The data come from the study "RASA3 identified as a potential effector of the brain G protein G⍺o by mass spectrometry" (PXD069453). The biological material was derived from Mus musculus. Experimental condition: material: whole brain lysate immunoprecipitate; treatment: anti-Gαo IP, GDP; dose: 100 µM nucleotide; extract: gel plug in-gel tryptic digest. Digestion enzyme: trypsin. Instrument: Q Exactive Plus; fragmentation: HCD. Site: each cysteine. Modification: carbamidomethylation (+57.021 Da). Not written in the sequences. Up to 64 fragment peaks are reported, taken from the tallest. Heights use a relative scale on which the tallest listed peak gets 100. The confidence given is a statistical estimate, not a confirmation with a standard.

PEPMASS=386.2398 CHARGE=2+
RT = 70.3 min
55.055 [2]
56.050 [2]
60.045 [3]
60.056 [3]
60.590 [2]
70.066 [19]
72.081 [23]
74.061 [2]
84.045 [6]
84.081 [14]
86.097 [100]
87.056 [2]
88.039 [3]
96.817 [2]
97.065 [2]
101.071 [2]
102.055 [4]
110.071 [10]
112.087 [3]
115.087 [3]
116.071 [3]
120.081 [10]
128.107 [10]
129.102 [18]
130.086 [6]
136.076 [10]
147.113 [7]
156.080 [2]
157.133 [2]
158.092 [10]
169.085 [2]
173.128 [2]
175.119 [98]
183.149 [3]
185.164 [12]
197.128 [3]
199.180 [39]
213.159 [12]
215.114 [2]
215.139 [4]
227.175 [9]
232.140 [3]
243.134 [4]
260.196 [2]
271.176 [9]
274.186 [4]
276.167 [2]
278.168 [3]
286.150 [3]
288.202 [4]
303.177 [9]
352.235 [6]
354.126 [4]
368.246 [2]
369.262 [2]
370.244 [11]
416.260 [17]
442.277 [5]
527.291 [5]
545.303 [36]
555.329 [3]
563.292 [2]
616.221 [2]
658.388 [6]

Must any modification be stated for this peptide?
None to report.

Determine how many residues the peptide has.
7 amino acid residues.

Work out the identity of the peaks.
y1: 175.119
y2: 232.140
y3: 303.177
y4: 416.260
y5: 545.303
y6: 658.388
b2: 227.175
y1-NH3: 158.092
y2-NH3: 215.114
y3-NH3: 286.150
y5-H2O: 527.291
a2: 199.180
int. LE-CO: 215.139
int. LE: 243.134
imm(E-H2O): 84.045
imm(L/I): 86.097
imm(E): 102.055
imm(R-NH3): 112.087

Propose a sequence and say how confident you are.
LLEIAGR, probability 0.99

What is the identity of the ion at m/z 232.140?
The identity of the m/z 232.140 peak is y2: the last 2 residues (GR), charge 1+.

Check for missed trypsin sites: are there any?
None.

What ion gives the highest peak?
The peak at m/z 86.097 is assigned to imm(L/I), which represents the immonium ion of leucine or isoleucine.